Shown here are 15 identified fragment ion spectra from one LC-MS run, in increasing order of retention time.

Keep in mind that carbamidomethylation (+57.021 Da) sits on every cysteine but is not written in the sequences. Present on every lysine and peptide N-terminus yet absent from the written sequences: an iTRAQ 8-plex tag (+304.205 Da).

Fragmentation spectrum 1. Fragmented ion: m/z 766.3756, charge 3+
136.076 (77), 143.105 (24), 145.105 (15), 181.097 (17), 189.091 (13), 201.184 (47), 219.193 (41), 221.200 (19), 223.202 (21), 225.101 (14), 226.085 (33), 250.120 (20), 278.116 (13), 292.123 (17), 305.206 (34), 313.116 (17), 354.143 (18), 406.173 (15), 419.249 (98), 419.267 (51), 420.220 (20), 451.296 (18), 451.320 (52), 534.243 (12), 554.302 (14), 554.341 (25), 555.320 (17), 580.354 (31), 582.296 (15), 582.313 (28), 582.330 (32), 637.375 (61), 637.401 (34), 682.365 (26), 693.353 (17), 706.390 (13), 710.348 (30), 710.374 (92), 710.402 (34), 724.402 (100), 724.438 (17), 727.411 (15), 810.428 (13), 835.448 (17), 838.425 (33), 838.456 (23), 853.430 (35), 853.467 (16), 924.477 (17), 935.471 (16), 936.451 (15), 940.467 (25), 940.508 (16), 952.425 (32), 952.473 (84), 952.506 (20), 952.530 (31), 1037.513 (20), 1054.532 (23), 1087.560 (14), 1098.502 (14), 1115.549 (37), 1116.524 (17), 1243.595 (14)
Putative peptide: NYQQNYQNSESGEK - 99%
Calculated monoisotopic mass: 2296.1181 Da
Source protein: Y-box binding protein 1 (YBX1, A0ABI8AGC3)
Peak assignments:
136.076 Y immonium
419.249 b1
451.320 y1
580.354 y2
582.313 b2
637.375 y3
682.365 a3
693.353 b3-NH3
706.390 y4-H2O
710.374 b3
724.402 y4
835.448 y5-H2O
838.425 b4
853.467 y5
924.477 a5
935.471 b5-NH3
940.467 y6
952.473 b5
1037.513 y7-NH3
1054.532 y7
1098.502 b6-NH3
1115.549 b6
1243.595 b7

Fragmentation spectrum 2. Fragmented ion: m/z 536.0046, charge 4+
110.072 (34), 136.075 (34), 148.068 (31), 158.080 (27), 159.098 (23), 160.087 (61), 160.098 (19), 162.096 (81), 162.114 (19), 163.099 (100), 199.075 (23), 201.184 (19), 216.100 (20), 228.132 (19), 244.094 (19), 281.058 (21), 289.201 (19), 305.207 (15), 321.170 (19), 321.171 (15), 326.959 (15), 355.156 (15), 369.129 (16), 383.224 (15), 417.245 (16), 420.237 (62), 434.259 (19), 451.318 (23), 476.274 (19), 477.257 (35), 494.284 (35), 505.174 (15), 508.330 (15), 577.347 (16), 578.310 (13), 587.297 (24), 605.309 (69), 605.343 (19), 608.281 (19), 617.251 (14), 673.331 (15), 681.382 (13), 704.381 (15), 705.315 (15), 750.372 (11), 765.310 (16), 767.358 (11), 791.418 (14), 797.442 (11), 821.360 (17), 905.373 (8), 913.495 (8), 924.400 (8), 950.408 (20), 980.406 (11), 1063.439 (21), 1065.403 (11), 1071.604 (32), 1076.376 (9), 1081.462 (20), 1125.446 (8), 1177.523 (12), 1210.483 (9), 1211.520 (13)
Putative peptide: DGQVINETSQHHDDLE - 99%
Calculated monoisotopic mass: 2139.9976 Da
Source protein: Vimentin (VIM, A0ABI7YXG4)
Peak assignments:
110.072 H immonium
305.207 tag ion
420.237 b1
477.257 b2
505.174 int HHDD
587.297 b3-H2O
605.309 b3
704.381 b4
765.310 y6
913.495 b6-H2O
980.406 y8
1063.439 y9-H2O
1081.462 y9
1210.483 y10

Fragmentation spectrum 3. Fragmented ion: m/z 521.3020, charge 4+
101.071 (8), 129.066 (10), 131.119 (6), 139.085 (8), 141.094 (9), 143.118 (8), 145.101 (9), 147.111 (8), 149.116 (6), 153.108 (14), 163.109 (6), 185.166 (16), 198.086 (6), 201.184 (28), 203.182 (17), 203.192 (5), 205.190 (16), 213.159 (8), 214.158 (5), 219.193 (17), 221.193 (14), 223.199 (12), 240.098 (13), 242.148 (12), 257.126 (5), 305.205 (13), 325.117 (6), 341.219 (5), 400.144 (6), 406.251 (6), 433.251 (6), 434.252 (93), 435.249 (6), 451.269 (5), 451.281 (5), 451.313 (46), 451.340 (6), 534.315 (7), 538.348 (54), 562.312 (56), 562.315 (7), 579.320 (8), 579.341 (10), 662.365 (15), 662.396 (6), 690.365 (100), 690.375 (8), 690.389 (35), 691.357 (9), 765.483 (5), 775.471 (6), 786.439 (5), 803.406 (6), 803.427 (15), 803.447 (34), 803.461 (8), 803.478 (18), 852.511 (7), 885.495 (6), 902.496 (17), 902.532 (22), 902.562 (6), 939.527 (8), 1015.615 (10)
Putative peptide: EQQIVIQSSGGLSK - 99%
Calculated monoisotopic mass: 2081.1942 Da
Source protein: Stress-70 protein, mitochondrial (HSPA9, A0ABI7Z9Y6)
Peak assignments:
101.071 Q immonium
341.219 int QIV
434.252 b1
451.313 y1
534.315 a2
538.348 y2
562.315 b2
662.365 a3
690.375 b3
765.483 y5
786.439 b4-NH3
803.461 b4
852.511 y6
885.495 b5-NH3
902.532 b5
939.527 y7
1015.615 b6

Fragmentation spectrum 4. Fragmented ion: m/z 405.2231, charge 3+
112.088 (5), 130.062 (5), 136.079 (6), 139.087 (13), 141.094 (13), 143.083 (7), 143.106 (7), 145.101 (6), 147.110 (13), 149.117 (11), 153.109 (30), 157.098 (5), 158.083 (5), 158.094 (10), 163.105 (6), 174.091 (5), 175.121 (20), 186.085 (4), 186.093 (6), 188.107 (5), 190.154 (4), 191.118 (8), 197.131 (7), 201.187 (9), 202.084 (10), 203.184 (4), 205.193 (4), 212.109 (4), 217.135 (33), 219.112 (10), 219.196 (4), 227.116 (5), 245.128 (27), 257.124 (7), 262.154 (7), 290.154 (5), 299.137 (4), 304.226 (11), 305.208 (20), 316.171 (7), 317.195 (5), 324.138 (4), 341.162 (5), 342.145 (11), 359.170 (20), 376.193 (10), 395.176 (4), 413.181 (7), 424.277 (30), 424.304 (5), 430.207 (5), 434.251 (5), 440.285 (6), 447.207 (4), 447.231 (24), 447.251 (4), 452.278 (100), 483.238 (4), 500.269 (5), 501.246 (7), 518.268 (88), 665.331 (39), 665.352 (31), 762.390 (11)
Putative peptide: FPFAANSR - 99%
Calculated monoisotopic mass: 1212.6558 Da
Source protein: Dihydrolipoyl dehydrogenase (DLD, A0ABI7X6D9)
Peak assignments:
112.088 R-NH3 immonium
143.083 int AA
158.094 y1-NH3
175.121 y1
191.118 int FA-CO
202.084 int NS
219.112 int FA
245.128 y2-NH3
257.124 int AAN
262.154 y2
359.170 y3-NH3
376.193 y3
430.207 y4-NH3
447.231 y4
452.278 b1
501.246 y5-NH3
518.268 y5
665.331 y6
762.390 y7

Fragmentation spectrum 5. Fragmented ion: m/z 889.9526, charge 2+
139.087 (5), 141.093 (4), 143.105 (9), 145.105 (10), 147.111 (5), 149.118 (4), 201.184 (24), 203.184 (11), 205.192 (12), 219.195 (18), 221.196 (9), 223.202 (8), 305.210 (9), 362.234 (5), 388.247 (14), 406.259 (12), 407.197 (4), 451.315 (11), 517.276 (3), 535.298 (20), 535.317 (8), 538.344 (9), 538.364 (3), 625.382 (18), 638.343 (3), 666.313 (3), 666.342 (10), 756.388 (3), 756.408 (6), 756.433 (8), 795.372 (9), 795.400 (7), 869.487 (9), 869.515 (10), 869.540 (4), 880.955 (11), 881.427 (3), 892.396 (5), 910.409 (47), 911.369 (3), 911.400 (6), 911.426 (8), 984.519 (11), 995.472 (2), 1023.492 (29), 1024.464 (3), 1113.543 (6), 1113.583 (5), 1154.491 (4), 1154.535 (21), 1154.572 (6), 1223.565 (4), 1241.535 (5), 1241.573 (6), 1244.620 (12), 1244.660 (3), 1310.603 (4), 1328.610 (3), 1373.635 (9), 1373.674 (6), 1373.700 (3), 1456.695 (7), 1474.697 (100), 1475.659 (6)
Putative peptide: TEMEDLMSSK - 99%
Calculated monoisotopic mass: 1777.9051 Da
Source protein: Myosin-9 (MYH9, A0ABI7YXZ1)
Peak assignments:
305.210 tag ion
406.259 b1
451.315 y1
535.298 b2
538.344 y2
625.382 y3
638.343 a3
666.342 b3
756.433 y4
795.372 b4
869.515 y5
880.955 precursor-H2O^2
892.396 b5-H2O
910.409 b5
984.519 y6
1023.492 b6
1113.583 y7
1154.535 b7
1223.565 b8-H2O
1241.573 b8
1244.620 y8
1310.603 b9-H2O
1328.610 b9
1373.674 y9

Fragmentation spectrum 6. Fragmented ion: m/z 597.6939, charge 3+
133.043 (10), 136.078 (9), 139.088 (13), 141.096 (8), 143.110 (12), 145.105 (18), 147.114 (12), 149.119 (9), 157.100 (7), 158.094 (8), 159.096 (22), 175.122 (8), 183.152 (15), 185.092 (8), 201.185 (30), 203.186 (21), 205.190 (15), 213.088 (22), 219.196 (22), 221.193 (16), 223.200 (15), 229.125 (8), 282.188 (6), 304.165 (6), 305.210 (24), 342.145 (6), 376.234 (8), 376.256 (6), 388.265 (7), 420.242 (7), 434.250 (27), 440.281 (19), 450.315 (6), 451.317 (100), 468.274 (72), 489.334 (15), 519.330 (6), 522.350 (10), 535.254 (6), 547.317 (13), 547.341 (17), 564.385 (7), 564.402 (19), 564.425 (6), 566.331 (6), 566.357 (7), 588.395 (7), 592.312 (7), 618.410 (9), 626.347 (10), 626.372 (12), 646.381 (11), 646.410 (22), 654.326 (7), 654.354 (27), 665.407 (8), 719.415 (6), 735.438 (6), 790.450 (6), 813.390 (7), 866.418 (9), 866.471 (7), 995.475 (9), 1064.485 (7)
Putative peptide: ELVPIAAQVDK - 99%
Calculated monoisotopic mass: 1790.0763 Da
Source protein: short-chain acyl-CoA dehydrogenase (ACADS, A0ABI7YVR7)
Peak assignments:
305.210 tag ion
434.250 b1
451.317 y1
468.274 y6^2
547.341 b2
618.410 a3
646.410 b3
665.407 y3

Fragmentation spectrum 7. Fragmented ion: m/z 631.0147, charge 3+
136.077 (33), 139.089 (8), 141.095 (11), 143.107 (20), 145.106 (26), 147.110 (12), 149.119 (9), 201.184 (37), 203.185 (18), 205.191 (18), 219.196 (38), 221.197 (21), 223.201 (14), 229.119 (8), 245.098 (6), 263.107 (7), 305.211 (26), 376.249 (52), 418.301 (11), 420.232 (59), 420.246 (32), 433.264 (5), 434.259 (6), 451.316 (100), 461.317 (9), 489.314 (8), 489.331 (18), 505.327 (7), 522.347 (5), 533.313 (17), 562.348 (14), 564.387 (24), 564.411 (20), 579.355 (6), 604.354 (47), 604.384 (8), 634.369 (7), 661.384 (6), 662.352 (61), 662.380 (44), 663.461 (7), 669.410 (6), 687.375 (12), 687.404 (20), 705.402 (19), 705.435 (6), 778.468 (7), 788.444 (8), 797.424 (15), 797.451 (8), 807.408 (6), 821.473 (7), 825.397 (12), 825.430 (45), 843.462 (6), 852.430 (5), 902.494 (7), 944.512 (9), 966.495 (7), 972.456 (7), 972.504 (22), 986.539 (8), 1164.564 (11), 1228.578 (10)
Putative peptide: ALDTM(ox)NFDVIK - 99%
Calculated monoisotopic mass: 1890.0382 Da
Peak assignments:
305.211 tag ion
376.249 b1
451.316 y1
489.331 b2
564.411 y2
604.354 b3
663.461 y3
687.404 b4-H2O
705.402 b4
788.444 b5-CH4SO
852.430 b5
966.495 b6
1228.578 b8

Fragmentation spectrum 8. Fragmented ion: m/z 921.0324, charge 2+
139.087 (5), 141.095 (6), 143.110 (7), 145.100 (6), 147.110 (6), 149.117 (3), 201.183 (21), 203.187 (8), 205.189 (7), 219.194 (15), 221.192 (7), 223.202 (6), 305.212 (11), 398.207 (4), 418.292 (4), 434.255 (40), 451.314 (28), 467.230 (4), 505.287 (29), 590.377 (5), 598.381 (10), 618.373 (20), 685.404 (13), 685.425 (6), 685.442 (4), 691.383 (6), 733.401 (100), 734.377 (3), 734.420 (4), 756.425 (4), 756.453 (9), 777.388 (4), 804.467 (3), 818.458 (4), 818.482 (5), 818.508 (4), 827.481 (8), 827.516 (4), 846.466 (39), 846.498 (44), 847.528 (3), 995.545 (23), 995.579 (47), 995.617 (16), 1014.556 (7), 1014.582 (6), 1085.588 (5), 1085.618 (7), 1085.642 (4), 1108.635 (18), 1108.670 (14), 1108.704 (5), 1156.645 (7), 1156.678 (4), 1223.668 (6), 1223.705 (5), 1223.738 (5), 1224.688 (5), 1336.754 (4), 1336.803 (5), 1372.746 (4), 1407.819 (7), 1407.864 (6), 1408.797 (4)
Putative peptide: EALDLPAAASFK - 99%
Calculated monoisotopic mass: 1840.0556 Da
Source protein: Bifunctional purine biosynthesis protein ATIC (ATIC, A0ABI7ZRX7)
Peak assignments:
305.212 tag ion
434.255 b1
451.314 y1
505.287 b2
590.377 a3
598.381 y2
618.373 b3
685.425 y3
733.401 b4
756.453 y4
827.481 y5
846.498 b5
995.579 y7
1014.582 b7
1085.618 b8
1108.670 y8
1156.645 b9
1223.705 y9
1336.754 y10
1372.746 b11-H2O
1407.819 y11

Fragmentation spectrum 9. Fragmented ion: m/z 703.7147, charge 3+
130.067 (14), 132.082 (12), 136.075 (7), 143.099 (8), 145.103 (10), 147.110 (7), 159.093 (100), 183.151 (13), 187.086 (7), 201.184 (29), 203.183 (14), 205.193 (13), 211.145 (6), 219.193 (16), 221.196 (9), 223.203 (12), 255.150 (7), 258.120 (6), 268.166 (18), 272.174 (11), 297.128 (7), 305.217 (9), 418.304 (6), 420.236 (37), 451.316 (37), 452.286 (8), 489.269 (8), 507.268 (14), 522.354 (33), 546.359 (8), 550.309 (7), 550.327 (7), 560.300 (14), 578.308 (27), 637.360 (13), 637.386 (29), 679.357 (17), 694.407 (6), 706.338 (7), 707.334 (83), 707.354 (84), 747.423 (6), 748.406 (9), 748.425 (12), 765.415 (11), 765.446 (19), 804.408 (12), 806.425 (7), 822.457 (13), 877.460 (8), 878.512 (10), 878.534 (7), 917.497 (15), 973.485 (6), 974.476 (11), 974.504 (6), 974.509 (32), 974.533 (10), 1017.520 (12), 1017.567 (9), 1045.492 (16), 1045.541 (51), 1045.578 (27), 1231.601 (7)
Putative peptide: DSAEPLGAWLQDAK - 99%
Calculated monoisotopic mass: 2108.1363 Da
Source protein: Plectin (PYGM, A0ABI7VTX6)
Peak assignments:
159.093 W immonium
183.151 int PL-CO
211.145 int PL
268.166 int PLG
420.236 b1
451.316 y1
489.269 b2-H2O
507.268 b2
522.354 y2
550.309 a3
560.300 b3-H2O
578.308 b3
637.386 y3
679.357 a4
707.354 b4
747.423 y4-H2O
748.406 y4-NH3
765.446 y4
804.408 b5
878.534 y5
917.497 b6
974.509 b7
1045.541 b8

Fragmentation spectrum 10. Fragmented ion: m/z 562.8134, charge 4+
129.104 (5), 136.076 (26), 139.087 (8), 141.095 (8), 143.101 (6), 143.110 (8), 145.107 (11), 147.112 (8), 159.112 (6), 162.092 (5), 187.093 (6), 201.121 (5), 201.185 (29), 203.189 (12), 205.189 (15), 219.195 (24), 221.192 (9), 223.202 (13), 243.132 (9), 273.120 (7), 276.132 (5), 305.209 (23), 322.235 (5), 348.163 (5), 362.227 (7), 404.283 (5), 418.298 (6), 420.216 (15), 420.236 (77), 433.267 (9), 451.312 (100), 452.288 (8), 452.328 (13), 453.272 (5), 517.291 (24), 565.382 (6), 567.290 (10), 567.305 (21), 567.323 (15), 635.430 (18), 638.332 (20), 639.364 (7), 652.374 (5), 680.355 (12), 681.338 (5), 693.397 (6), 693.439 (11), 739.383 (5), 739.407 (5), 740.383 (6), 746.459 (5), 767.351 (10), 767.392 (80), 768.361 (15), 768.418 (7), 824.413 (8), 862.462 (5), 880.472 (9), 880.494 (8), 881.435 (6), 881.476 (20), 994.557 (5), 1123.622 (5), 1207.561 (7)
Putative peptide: DPYSGQSVSLFQALK - 99%
Calculated monoisotopic mass: 2247.2361 Da
Source protein: Plectin (PYGM, A0ABI7VTX6)
Peak assignments:
136.076 Y immonium
201.121 int SL
273.120 int SGQ
276.132 int FQ
420.236 b1
451.312 y1
517.291 b2
635.430 y3
680.355 b3
746.459 y4-NH3
767.392 b4
824.413 b5

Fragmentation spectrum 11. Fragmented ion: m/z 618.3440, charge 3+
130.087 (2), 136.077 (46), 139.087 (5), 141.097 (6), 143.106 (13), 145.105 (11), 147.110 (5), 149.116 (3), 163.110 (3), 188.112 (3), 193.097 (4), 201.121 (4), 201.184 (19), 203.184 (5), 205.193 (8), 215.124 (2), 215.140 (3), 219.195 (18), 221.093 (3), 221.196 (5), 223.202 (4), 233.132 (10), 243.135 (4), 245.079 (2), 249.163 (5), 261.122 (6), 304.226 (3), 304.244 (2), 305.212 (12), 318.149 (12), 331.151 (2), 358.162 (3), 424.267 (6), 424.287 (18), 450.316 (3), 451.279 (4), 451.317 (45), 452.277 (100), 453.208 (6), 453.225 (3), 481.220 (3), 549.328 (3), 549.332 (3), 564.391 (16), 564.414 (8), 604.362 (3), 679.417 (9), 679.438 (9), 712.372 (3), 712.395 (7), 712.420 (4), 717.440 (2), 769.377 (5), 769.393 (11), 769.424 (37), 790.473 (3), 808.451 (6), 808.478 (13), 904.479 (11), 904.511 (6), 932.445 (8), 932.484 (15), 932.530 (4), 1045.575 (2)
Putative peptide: FPYGYIEDLK - 99%
Calculated monoisotopic mass: 1852.0232 Da
Source protein: Serpin domain-containing protein (SERPINB1, A0ABI7ZJH1)
Peak assignments:
136.077 Y immonium
193.097 int YG-CO
215.140 int IE-CO
221.093 int YG
233.132 int PY-CO
243.135 int IE
245.079 int ED
261.122 int PY
305.212 tag ion
318.149 int PYG
358.162 int IED
424.287 a1
451.317 y1
452.277 b1
549.332 b2
564.414 y2
679.438 y3
712.395 b3
769.424 b4
790.473 y4-H2O
808.478 y4
932.484 b5
1045.575 b6

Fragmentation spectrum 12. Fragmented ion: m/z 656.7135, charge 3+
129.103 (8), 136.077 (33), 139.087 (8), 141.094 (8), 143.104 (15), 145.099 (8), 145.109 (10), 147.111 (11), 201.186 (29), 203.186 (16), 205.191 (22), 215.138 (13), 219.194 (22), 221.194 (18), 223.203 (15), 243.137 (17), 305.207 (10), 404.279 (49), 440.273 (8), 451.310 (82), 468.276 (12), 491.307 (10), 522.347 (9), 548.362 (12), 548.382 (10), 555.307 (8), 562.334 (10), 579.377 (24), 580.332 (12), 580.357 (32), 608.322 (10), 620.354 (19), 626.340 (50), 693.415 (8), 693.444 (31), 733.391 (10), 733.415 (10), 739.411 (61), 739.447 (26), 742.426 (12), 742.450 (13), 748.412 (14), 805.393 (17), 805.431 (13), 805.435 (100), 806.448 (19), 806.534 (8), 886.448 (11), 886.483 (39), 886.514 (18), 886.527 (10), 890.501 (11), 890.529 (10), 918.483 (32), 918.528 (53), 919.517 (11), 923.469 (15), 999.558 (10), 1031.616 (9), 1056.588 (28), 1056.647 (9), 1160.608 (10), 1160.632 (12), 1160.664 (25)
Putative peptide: YSALFLGVAYGAK - 99%
Calculated monoisotopic mass: 1967.1342 Da
Source protein: ATP synthase F(0) complex subunit e, mitochondrial (A0ABI7VV31)
Peak assignments:
136.077 Y immonium
440.273 a1
451.310 y1
468.276 b1
522.347 y2
555.307 b2
562.334 y3-NH3
579.377 y3
608.322 b3-H2O
626.340 b3
739.411 b4
742.426 y12-NH3^2
742.450 y4
886.483 b5
999.558 b6
1056.588 b7

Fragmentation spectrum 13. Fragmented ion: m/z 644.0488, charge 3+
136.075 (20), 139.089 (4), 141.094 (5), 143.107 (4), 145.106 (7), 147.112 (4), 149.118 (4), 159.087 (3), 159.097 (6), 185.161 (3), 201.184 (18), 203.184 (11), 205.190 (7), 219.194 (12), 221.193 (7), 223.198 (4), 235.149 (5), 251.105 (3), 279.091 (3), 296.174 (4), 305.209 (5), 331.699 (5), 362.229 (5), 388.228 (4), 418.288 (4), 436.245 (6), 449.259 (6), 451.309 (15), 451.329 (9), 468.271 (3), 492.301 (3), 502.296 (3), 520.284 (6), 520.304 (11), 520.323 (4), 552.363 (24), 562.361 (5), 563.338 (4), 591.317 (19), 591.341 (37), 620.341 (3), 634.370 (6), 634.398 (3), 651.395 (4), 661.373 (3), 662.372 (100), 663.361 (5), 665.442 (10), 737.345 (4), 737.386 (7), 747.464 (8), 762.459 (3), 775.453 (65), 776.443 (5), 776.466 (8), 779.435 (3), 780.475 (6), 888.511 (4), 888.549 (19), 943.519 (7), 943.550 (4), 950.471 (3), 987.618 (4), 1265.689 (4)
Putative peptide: GSAAAIIVYDITK - 99%
Calculated monoisotopic mass: 1929.1396 Da
Source protein: RAB22A, member RAS oncogene family (RAB22A, A0ABI7WII7)
Peak assignments:
136.075 Y immonium
305.209 tag ion
362.229 b1
449.259 b2
451.309 y1
492.301 a3
502.296 b3-H2O
520.304 b3
552.363 y2
591.341 b4
662.372 b5
665.442 y3
747.464 a6
762.459 y4-H2O
775.453 b6
776.443 y12-NH3^2
780.475 y4
888.549 b7
943.550 y5
987.618 b8
1265.689 b10

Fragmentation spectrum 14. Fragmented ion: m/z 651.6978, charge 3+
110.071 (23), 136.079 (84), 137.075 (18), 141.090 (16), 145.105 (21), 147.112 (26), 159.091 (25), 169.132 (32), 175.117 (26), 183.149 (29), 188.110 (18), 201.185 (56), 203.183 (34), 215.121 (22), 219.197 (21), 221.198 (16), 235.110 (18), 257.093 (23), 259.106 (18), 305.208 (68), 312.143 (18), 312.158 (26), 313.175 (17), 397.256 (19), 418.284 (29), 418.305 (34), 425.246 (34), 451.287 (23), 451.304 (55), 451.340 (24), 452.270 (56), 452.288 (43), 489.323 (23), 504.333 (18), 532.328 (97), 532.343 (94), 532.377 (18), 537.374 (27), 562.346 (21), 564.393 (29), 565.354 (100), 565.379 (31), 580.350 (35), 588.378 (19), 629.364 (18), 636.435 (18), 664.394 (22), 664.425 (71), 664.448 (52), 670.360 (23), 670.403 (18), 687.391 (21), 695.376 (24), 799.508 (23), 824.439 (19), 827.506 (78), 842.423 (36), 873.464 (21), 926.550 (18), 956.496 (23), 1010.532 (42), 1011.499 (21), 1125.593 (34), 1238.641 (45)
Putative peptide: FLVYVANFDEK - 99%
Calculated monoisotopic mass: 1952.0869 Da
Source protein: Rab GDP dissociation inhibitor (GDI2, A0ABI7Y7N5)
Peak assignments:
136.079 Y immonium
305.208 tag ion
451.304 y1
452.288 b1
537.374 a2
562.346 y2-H2O
565.354 b2
580.350 y2
636.435 a3
664.425 b3
695.376 y3
824.439 y4-H2O
827.506 b4
926.550 b5
956.496 y5

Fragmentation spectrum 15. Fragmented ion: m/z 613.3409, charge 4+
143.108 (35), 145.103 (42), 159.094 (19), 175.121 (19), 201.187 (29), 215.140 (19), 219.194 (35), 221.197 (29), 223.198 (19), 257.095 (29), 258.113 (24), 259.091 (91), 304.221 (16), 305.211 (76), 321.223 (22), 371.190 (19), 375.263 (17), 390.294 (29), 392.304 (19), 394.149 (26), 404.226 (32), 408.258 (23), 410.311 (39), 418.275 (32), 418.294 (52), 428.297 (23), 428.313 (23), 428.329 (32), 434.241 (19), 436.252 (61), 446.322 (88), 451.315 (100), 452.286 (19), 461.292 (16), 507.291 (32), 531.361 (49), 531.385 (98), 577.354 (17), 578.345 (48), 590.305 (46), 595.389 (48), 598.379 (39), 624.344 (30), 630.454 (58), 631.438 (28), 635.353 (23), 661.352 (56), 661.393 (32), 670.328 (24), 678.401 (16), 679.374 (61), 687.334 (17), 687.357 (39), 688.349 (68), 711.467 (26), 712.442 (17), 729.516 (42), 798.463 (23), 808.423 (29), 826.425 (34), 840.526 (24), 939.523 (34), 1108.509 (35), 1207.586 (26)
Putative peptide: MAATFIGNSTAIQELFK - 99%
Calculated monoisotopic mass: 2449.3500 Da
Source protein: Tubulin beta 4A class IVa (TUBB4A, A0ABI8ASP1)
Peak assignments:
305.211 tag ion
371.190 int IQE
408.258 a1
436.252 b1
451.315 y1
507.291 b2
598.379 y2
661.352 b4-H2O
679.374 b4
711.467 y3
808.423 b5-H2O
840.526 y4
939.523 b6

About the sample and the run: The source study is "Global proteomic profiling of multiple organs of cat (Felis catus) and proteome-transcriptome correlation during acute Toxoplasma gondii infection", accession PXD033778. The sample under study is from Felis catus. Recorded for this sample: time: 7 days post-infection. Cleavage enzyme: trypsin. Acquisition instrument: TripleTOF 5600.